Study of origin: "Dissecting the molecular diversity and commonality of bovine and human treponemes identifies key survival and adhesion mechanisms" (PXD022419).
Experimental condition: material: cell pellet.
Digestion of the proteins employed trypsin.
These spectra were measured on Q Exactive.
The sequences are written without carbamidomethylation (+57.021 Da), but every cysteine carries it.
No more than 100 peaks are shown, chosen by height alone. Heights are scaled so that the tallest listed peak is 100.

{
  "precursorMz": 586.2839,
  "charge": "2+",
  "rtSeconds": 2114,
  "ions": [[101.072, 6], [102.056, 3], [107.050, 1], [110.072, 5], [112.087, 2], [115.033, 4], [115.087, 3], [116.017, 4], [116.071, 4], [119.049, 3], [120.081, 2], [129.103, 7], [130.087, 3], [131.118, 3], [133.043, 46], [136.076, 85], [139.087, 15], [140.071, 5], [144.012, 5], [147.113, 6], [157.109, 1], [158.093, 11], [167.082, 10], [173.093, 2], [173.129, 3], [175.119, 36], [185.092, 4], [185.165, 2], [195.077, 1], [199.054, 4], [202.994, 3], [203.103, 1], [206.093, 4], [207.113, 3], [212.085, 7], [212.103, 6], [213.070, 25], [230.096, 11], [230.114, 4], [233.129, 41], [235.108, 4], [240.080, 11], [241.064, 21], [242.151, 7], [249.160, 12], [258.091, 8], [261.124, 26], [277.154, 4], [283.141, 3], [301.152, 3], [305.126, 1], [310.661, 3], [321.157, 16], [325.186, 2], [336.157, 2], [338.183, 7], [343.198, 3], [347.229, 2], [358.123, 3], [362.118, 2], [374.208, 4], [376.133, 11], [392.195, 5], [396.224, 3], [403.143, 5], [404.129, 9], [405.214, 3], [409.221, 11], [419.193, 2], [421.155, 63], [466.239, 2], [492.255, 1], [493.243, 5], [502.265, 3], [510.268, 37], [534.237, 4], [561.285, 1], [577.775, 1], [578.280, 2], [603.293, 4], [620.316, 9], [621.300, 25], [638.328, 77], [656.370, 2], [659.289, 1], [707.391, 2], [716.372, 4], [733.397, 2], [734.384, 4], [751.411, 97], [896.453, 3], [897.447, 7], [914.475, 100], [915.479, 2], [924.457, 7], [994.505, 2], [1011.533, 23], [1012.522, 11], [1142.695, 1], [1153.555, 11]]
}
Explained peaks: 101.072 immonium Q, 112.087 immonium R-NH3, 133.043 a1, 136.076 immonium Y, 157.109 y1-H2O, 158.093 y1-NH3, 173.093 internal-TA, 175.119 y1, 207.113 internal-AY-CO, 212.103 internal-QT-H2O, 230.096 a2, 230.114 internal-QT, 233.129 internal-PY-CO, 235.108 internal-AY, 240.080 b2-H2O, 242.151 internal-LQ, 249.160 internal-YL-CO, 258.091 b2, 261.124 internal-PY, 277.154 internal-YL, 283.141 internal-QTA-H2O, 301.152 internal-QTA, 310.661 y5-H2O²⁺, 321.157 y2-NH3, 325.186 internal-LQT-H2O, 336.157 internal-TAY, 338.183 y2, 343.198 internal-LQT, 374.208 internal-PYL, 392.195 y3-NH3, 403.143 b3-H2O, 405.214 internal-YLQ, 409.221 y3, 421.155 b3, 492.255 y4-H2O, 493.243 y4-NH3, 502.265 internal-PYLQ, 510.268 y4, 534.237 b4, 577.775 precursor-NH3²⁺, 620.316 y5-H2O, 621.300 y5-NH3, 638.328 y5, 733.397 y6-H2O, 734.384 y6-NH3, 751.411 y6, 897.447 y7-NH3, 914.475 y7, 915.479 y7+i, 994.505 y8-NH3, 1011.533 y8
First choice: CPYLQTAYR
How sure: 99%
Modifications: only the fixed ones; Elemental formula: C52H78N14O15S; Mass error: +3.5 ppm; Intensity explained: 78%; Bonds covered: 8 of 8; Source protein: 2,3-bisphosphoglycerate-dependent phosphoglycerate mutase (gpmA, A0AA87NRU3); Precursor neutral mass: 1170.553 Da; Order not shown by the fragments: none